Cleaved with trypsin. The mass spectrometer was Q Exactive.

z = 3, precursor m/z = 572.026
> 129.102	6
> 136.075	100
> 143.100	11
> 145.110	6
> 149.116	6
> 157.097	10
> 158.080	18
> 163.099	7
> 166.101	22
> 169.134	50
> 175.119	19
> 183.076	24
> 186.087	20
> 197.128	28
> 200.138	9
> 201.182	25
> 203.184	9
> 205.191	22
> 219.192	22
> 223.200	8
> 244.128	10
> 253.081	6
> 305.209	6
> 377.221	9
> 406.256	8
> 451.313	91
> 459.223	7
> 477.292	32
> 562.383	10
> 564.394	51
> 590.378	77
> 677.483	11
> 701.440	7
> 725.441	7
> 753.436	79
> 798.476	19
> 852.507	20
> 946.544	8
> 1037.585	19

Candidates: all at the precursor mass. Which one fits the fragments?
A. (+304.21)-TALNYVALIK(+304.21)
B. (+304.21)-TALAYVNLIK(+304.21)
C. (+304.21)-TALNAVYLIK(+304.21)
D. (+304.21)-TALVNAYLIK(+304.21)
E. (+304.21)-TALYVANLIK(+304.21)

Pick E, (+304.21)-TALYVANLIK(+304.21).

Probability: 0.99
Ion assignments:
ion	m/z
imm(Y)	136.075
AN internal	186.087
tag ion	305.209
b1	406.256
y1	451.313
b2	477.292
a3	562.383
y2	564.394
b3	590.378
y3	677.483
a4	725.441
b4	753.436
b5	852.507
b7	1037.585